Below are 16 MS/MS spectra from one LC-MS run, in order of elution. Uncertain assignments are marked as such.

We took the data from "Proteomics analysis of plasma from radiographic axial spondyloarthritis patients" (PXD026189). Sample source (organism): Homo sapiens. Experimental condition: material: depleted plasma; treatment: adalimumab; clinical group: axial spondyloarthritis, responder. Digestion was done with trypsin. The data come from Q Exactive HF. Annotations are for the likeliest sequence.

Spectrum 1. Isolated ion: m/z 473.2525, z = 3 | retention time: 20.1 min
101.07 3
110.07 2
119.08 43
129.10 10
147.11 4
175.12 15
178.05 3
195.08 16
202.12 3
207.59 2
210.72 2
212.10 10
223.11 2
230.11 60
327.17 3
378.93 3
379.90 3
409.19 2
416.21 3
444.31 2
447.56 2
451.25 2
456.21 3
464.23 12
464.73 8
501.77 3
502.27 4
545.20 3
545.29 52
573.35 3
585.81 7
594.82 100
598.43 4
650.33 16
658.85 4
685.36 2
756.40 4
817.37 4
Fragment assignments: 101.07 is Q immonium, 175.12 is y1, 202.12 is a2, 212.10 is b2-H2O, 230.11 is b2, 416.21 is b4, 444.31 is y3, 451.25 is y7(2+), 501.77 is y8(2+), 502.27 is y8(2+) 13C, 545.29 is y9(2+), 573.35 is y4, 585.81 is y10-H2O(2+), 594.82 is y10(2+), 650.33 is y11-NH3(2+), 658.85 is y11(2+), 685.36 is y5-NH3, 756.40 is y6-NH3
Likeliest peptide: TQVSTQAEQ(deam)LRR
Confidence: 0.98
Close rivals: none
PTMs: deamidation on Q9
Molecular formula: C57H100N20O22
Order not fixed by the main ion series: Q6-E8, L10-R11

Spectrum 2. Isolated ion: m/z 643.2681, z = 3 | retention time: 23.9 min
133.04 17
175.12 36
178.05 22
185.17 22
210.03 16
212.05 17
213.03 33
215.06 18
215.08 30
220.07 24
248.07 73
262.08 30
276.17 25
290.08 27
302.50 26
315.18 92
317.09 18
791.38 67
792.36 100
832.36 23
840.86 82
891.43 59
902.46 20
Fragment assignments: 133.04 is C(cam) immonium, 175.12 is y1, 220.07 is a2, 248.07 is b2, 262.08 is int. C(cam)E-CO, 276.17 is y2, 290.08 is int. C(cam)E, 792.36 is y6, 832.36 is y13-NH3(2+), 840.86 is y13(2+), 891.43 is y7
Likeliest peptide: SC(cam)C(cam)EEQ(deam)NKVNC(cam)LQ(deam)TR
Confidence: 0.35
Close rivals: SC(cam)C(cam)EEQN(deam)KVNC(cam)LQ(deam)TR (0.25); SC(cam)C(cam)EEQ(deam)NKVN(deam)C(cam)LQTR (0.10); SC(cam)C(cam)EEQN(deam)KVN(deam)C(cam)LQTR (0.10)
The doubt is over which residue is modified.

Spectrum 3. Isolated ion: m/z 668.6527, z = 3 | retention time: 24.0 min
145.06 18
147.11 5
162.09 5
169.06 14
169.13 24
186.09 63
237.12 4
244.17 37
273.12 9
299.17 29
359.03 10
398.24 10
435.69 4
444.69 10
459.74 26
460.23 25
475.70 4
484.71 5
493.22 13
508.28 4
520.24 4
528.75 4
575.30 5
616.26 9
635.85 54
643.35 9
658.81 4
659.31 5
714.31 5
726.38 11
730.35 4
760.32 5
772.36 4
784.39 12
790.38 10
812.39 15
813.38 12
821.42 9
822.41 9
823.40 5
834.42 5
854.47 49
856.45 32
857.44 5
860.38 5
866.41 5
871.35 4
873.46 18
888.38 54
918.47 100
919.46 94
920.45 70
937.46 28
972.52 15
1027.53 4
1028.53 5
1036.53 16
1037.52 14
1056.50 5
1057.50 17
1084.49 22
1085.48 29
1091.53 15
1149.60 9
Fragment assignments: 145.06 is b2, 147.11 is y1, 273.12 is b3, 435.69 is b8-H2O(2+), 444.69 is b8(2+), 460.23 is y8(2+), 484.71 is b9-NH3(2+), 493.22 is b9(2+), 508.28 is y4, 760.32 is b7, 822.41 is y7, 860.38 is a8, 871.35 is b8-NH3, 888.38 is b8, 919.46 is y8, 1056.50 is a10, 1057.50 is a10 13C, 1084.49 is b10
Likeliest peptide: SGQSEDRQPVPGQ(deam)QM(ox)TLK with an M+1 precursor
Confidence: 0.45
Close rivals: SGQSEDRQPVPGQQ(deam)M(ox)TLK with an M+1 precursor (0.45)

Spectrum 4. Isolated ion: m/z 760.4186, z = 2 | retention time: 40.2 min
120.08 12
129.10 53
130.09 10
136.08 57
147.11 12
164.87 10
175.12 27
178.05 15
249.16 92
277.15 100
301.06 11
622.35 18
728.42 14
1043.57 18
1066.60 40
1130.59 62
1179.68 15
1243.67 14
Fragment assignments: 129.10 is y1-H2O, 130.09 is y1-NH3, 136.08 is Y immonium, 147.11 is y1, 249.16 is a2, 277.15 is b2, 622.35 is y12(2+), 728.42 is precursor-CH4SO(2+), 1043.57 is y10, 1066.60 is y11-CH4SO, 1130.59 is y11, 1179.68 is y12-CH4SO, 1243.67 is y12
Likeliest peptide: IYISGM(ox)APRPSLAK
Confidence: 0.40
Close rivals: none

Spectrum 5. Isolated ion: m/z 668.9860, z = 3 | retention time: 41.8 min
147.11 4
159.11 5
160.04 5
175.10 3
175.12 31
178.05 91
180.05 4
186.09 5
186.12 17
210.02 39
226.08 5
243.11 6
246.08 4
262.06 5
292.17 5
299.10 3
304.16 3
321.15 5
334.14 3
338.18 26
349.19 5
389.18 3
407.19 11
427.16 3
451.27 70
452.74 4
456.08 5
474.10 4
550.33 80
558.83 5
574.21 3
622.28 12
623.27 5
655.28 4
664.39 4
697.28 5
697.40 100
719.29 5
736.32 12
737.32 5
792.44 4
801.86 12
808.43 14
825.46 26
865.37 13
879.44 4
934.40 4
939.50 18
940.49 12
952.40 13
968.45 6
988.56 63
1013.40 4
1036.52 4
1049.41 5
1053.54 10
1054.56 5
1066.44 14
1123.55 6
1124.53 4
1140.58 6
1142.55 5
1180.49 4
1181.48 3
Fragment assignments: 175.12 is y1, 243.11 is int. QN, 292.17 is b2, 321.15 is y2-NH3, 338.18 is y2, 389.18 is b3-H2O, 407.19 is b3, 451.27 is y3, 550.33 is y4, 622.28 is b5, 697.40 is y5, 719.29 is b6-NH3, 736.32 is b6, 808.43 is y6-NH3, 825.46 is y6, 865.37 is b7, 934.40 is b8-H2O, 939.50 is y7, 952.40 is b8, 1036.52 is y8-NH3, 1049.41 is b9-NH3, 1053.54 is y8, 1066.44 is b9, 1123.55 is y9-NH3, 1140.58 is y9, 1180.49 is b10
Likeliest peptide: KYN(deam)SQNQ(deam)SNNQFVLYR
Confidence: 0.55
Close rivals: KYN(deam)SQ(deam)NQSNNQFVLYR (0.20); KYN(deam)SQN(deam)QSNNQFVLYR (0.10); KYNSQ(deam)NQ(deam)SNNQFVLYR (0.10)
The doubt is over which residue is modified.

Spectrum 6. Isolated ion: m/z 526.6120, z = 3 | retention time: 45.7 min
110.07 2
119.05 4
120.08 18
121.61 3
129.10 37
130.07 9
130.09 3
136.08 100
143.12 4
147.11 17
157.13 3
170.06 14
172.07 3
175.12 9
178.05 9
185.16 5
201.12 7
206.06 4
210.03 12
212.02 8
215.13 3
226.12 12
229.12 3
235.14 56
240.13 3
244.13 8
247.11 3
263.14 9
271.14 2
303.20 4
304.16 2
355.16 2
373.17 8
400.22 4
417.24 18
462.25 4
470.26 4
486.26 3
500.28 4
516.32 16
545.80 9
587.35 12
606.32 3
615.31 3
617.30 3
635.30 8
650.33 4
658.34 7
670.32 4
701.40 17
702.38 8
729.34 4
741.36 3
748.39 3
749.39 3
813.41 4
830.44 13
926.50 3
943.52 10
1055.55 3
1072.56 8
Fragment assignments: 129.10 is y1-H2O, 130.09 is y1-NH3, 136.08 is Y immonium, 147.11 is y1, 172.07 is int. NG, 235.14 is a2, 244.13 is int. N(deam)K, 263.14 is b2, 271.14 is int. VNG, 303.20 is y3, 355.16 is int. N(deam)KE-H2O, 373.17 is int. N(deam)KE, 400.22 is y4-NH3, 417.24 is y4, 486.26 is int. N(deam)KEI, 516.32 is y5, 587.35 is y6, 617.30 is b5-H2O, 635.30 is b5, 658.34 is y12(2+), 702.38 is y7, 748.39 is b6, 813.41 is y8-NH3, 830.44 is y8, 926.50 is y9-NH3, 943.52 is y9, 1055.55 is y10-NH3, 1072.56 is y10
Likeliest peptide: YVN(deam)KEIQN(deam)AVNGVK
Confidence: 0.70
Close rivals: YVN(deam)KEIQ(deam)NAVNGVK (0.25)
The doubt is over which residue is modified.

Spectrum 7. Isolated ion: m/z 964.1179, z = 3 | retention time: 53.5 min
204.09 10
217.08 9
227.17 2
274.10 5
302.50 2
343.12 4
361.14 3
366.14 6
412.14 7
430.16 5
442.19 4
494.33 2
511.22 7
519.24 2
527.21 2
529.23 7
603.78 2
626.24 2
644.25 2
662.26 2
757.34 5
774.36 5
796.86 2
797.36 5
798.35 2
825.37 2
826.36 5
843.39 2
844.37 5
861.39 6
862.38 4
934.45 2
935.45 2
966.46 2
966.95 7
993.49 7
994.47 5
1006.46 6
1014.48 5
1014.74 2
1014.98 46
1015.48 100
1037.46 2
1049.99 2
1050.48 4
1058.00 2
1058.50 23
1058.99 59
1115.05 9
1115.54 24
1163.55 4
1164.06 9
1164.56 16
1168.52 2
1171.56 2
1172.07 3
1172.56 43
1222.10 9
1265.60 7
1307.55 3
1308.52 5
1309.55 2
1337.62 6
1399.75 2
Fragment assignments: 217.08 is b2, 274.10 is b3, 343.12 is b4-H2O, 361.14 is b4, 430.16 is b5-H2O, 529.23 is b6-H2O, 603.78 is y10(2+), 644.25 is b7-NH3, 757.34 is b8-NH3, 774.36 is b8, 797.36 is y13(2+), 843.39 is b9-H2O, 844.37 is b9-NH3, 861.39 is b9, 966.95 is y16(2+), 994.47 is y8, 1006.46 is y17-H2O(2+), 1015.48 is y17(2+), 1049.99 is y18-H2O(2+), 1050.48 is y18-NH3(2+), 1058.99 is y18(2+), 1115.54 is y19(2+), 1163.55 is y20-H2O(2+), 1164.06 is y20-H2O(2+) 13C, 1164.56 is y20-H2O(2+) 13C2, 1172.56 is y20(2+), 1222.10 is y21(2+), 1265.60 is b23(2+), 1337.62 is y24(2+)
Likeliest peptide: SEGSSVNLSPPLEQC(cam)VPDRGQ(deam)QYQ(deam)GR
Confidence: 0.30
Close rivals: SEGSSVNLSPPLEQC(cam)VPDRGQQ(deam)YQ(deam)GR (0.25); SEGSSVNLSPPLEQC(cam)VPDRGQ(deam)Q(deam)YQGR (0.25)
The doubt is over which residue is modified.

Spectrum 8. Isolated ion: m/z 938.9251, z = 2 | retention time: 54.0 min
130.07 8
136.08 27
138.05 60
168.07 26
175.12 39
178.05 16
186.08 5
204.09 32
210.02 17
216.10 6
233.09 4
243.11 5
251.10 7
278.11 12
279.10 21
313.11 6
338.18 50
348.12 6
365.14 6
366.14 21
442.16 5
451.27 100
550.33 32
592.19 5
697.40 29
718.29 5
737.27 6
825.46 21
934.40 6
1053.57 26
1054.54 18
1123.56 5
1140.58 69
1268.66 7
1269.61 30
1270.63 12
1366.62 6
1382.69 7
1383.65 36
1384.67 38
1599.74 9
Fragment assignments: 136.08 is Y immonium, 175.12 is y1, 216.10 is int. SQ, 243.11 is int. QN, 251.10 is a2, 279.10 is b2, 338.18 is y2, 348.12 is b3-H2O, 451.27 is y3, 550.33 is y4, 697.40 is y5, 737.27 is b6, 825.46 is y6, 1123.56 is y9-NH3, 1140.58 is y9, 1269.61 is y10, 1383.65 is y11
Likeliest peptide: YN(deam)SQNQ(deam)SNNQFVLYR
Confidence: 0.75
Close rivals: YNSQ(deam)NQ(deam)SNNQFVLYR (0.20)
The doubt is over which residue is modified.

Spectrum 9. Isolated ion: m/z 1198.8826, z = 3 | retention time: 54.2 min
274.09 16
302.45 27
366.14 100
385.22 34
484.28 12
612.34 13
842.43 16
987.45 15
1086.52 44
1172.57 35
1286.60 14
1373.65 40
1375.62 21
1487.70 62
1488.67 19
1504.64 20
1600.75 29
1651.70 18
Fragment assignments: 385.22 is y3, 484.28 is y4, 612.34 is y5, 842.43 is y7, 987.45 is b8, 1086.52 is b9, 1172.57 is y10, 1286.60 is y11, 1373.65 is y12, 1375.62 is b11, 1487.70 is y13, 1488.67 is y25-NH3(2+), 1504.64 is b12, 1600.75 is y14, 1651.70 is b13
Likeliest peptide: VLNC(cam)DKQEVC(cam)EEFSQQLNSNGC(cam)ITQ(deam)QVHTK
Confidence: 0.70
Close rivals: VLNC(cam)DKQEVC(cam)EEFSQQLNSNGC(cam)ITQQ(deam)VHTK (0.15)
The doubt is over which residue is modified.

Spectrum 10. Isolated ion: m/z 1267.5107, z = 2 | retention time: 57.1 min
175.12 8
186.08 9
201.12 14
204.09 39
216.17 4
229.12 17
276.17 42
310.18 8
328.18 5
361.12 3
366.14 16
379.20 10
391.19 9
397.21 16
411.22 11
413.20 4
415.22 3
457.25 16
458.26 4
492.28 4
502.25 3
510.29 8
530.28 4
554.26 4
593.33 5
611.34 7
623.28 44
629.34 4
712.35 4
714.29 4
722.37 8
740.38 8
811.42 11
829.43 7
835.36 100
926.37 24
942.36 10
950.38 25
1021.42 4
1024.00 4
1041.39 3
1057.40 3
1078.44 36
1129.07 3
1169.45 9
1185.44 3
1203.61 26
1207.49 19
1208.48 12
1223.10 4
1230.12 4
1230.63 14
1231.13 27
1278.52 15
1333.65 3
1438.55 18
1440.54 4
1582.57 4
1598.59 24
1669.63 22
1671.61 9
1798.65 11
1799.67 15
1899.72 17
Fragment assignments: no ion series assigned
Likeliest peptide: no peptide assigned

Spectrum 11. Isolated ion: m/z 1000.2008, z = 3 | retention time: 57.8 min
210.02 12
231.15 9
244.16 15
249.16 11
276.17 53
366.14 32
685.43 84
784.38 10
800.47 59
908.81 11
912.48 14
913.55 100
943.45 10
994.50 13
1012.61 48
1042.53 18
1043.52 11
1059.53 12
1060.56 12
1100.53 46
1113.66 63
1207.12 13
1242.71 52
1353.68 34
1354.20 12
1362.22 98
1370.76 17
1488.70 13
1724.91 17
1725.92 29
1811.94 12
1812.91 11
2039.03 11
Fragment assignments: 276.17 is b2, 685.43 is y6, 800.47 is y7, 913.55 is y8, 1012.61 is y9, 1042.53 is b9-NH3, 1043.52 is b18(2+), 1059.53 is b9, 1113.66 is y10, 1242.71 is y11, 1353.68 is y24-NH3(2+), 1362.22 is y24(2+), 1370.76 is y12, 1724.91 is y15, 1725.92 is y15 13C, 1811.94 is y16
Likeliest peptide: FKPTLSQ(deam)QQKSPEQQETVLDGNLIIR
Confidence: 0.25
Close rivals: FKPTLSQQ(deam)QKSPEQQETVLDGNLIIR (0.25); FKPTLSQQQ(deam)KSPEQQETVLDGNLIIR (0.25); FKPTLSQQQKSPEQ(deam)QETVLDGNLIIR (0.05)
The doubt is over which residue is modified.

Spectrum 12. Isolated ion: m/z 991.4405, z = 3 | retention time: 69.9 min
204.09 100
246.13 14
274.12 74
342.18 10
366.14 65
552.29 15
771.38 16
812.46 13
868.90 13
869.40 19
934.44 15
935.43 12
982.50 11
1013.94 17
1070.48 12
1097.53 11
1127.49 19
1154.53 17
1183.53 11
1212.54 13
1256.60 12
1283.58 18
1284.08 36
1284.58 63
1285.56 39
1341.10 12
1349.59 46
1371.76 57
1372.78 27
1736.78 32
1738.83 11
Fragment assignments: 246.13 is a2, 274.12 is b2, 771.38 is y7, 869.40 is y15(2+), 934.44 is y8, 1013.94 is y17(2+), 1070.48 is y18(2+), 1127.49 is y19(2+), 1154.53 is y10, 1212.54 is y21(2+), 1283.58 is y11, 1284.58 is y23(2+), 1341.10 is y24-H2O(2+)
Likeliest peptide: LC(cam)MGSGLNLC(cam)EPNN(deam)KEGYYGYTGAFR
Confidence: 0.45
Close rivals: LC(cam)MGSGLNLC(cam)EPN(deam)NKEGYYGYTGAFR (0.40)
The doubt is over which residue is modified.

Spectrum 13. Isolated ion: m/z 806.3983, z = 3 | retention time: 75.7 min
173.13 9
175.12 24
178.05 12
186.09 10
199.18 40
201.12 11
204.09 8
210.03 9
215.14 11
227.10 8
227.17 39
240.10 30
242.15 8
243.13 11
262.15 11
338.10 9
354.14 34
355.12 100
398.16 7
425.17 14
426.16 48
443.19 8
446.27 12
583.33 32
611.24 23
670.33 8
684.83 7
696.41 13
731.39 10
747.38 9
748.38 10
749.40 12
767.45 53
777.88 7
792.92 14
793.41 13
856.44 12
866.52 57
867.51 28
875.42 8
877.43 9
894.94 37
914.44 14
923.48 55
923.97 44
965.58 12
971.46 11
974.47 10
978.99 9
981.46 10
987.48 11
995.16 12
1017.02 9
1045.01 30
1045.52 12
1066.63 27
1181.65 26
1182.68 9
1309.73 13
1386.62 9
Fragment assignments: 173.13 is int. TV-CO, 175.12 is y1, 186.09 is int. NA, 201.12 is int. TV, 240.10 is b2-H2O, 262.15 is y2, 354.14 is b3-H2O, 355.12 is b3-NH3, 425.17 is b4-H2O, 426.16 is b4-NH3, 443.19 is b4, 446.27 is y4, 583.33 is y5, 611.24 is b6-NH3, 696.41 is y6, 749.40 is y14(2+), 767.45 is y7, 792.92 is y15(2+), 866.52 is y8, 923.48 is y18(2+), 965.58 is y9, 978.99 is y19-NH3(2+), 1066.63 is y10, 1181.65 is y11, 1309.73 is y12
Likeliest peptide: Q(deam)QNAQGGFSSTQDTVVALHALSR with an M+1 precursor
Confidence: 0.65
Close rivals: QQ(deam)NAQ(deam)GGFSSTQDTVVALHALSR (0.10); QQN(deam)AQ(deam)GGFSSTQDTVVALHALSR (0.05)

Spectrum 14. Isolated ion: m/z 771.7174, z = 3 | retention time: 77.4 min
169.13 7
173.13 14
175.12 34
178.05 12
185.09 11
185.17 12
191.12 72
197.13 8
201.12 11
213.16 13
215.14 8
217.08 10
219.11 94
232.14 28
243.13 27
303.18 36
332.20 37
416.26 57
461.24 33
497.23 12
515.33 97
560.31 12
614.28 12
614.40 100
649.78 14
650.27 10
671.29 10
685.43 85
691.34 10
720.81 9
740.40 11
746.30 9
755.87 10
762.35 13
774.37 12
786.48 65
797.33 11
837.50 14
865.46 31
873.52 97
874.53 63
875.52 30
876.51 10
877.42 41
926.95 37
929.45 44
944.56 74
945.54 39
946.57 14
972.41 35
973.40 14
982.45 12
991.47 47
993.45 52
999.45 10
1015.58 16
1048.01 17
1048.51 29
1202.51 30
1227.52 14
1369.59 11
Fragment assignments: 175.12 is y1, 185.17 is int. VI-CO, 191.12 is a2, 213.16 is int. VI, 215.14 is int. LE-CO, 217.08 is int. SE, 219.11 is b2, 232.14 is y2, 243.13 is int. LE, 303.18 is y3, 332.20 is b3, 416.26 is y4, 461.24 is b4, 515.33 is y5, 560.31 is b5, 614.40 is y6, 685.43 is y7, 755.87 is y16(2+), 786.48 is y8, 873.52 is y9, 877.42 is y18(2+), 926.95 is y19(2+), 944.56 is y10, 991.47 is y20(2+), 1015.58 is y11, 1048.01 is y21(2+), 1048.51 is y21(2+) 13C, 1227.52 is b11, 1369.59 is b13
Likeliest peptide: AFLEVNEEGSEAAASTAVVIAGR, carrying a sodium ion in place of a proton (+21.982 Da) at an undetermined site
Confidence: 0.90
Close rivals: none

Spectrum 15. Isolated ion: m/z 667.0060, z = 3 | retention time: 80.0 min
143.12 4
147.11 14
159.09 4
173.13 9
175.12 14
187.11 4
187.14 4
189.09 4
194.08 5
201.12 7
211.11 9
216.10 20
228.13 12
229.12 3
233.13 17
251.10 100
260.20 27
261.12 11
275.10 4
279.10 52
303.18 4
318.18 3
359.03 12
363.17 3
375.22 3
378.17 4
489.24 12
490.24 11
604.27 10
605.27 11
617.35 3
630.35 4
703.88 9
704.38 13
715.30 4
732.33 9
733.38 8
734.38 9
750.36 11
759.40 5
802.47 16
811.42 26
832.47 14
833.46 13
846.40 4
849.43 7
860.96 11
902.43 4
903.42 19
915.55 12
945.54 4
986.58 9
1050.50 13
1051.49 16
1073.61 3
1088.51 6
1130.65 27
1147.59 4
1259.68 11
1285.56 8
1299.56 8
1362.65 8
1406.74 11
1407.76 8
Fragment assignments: 147.11 is y1, 187.11 is int. VS, 201.12 is int. LN(deam)-CO, 216.10 is int. SQ, 229.12 is int. LN(deam), 251.10 is a2, 260.20 is y2, 279.10 is b2, 363.17 is int. SQF, 375.22 is y3, 378.17 is b3, 617.35 is y5, 630.35 is y12(2+), 703.88 is y13(2+), 704.38 is y13(2+) 13C, 759.40 is y14-NH3(2+), 802.47 is y7, 811.42 is y15(2+), 860.96 is y16(2+), 915.55 is y8, 986.58 is y9, 1073.61 is y10, 1130.65 is y11, 1259.68 is y12, 1406.74 is y13
Likeliest peptide: DYVSQFEGSALGKQ(deam)LN(deam)LK
Confidence: 0.95
Close rivals: none
PTMs: deamidation on Q14 and deamidation on N16
Molecular formula: C89H139N21O31
Order not fixed by the main ion series: D1-Y2, S4-Q5, G12-K13, Q14-L15

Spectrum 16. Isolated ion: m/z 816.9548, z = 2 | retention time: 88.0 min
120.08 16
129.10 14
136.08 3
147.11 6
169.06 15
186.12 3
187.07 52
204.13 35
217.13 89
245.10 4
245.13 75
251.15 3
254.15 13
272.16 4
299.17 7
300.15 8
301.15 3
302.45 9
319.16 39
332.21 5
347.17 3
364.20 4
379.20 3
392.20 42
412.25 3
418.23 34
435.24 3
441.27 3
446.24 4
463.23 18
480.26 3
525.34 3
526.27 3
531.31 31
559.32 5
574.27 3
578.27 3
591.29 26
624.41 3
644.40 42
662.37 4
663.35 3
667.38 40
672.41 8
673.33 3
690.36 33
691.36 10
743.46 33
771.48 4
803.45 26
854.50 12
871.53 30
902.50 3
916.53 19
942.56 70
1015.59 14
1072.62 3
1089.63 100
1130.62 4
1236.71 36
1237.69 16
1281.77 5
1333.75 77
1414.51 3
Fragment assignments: 120.08 is F immonium, 129.10 is y1-H2O, 147.11 is y1, 169.06 is b2-H2O, 186.12 is y2-H2O, 187.07 is b2, 204.13 is y2, 217.13 is int. PF-CO, 245.13 is int. PF, 272.16 is a3, 299.17 is int. AQV, 300.15 is b3, 301.15 is y3-H2O, 319.16 is y3, 347.17 is int. FAQ, 379.20 is b4-H2O, 392.20 is int. PFF, 412.25 is int. AQVL, 418.23 is y4, 441.27 is int. LLVD, 446.24 is int. FAQV, 463.23 is int. PFFA, 526.27 is b5-H2O, 531.31 is y5, 591.29 is int. PFFAQ, 644.40 is y6, 663.35 is a6, 667.38 is y12(2+), 673.33 is b6-H2O, 690.36 is int. PFFAQV, 691.36 is b6, 743.46 is y7, 854.50 is y8-NH3, 871.53 is y8, 942.56 is y9, 1072.62 is y10-NH3, 1089.63 is y10, 1236.71 is y11, 1333.75 is y12
Likeliest peptide: Q(deam)GIPFFAQVLLVDGK
Confidence: 0.99
Close rivals: none
PTMs: deamidation on Q1
Molecular formula: C78H121N17O21
Order not fixed by the main ion series: Q1-G2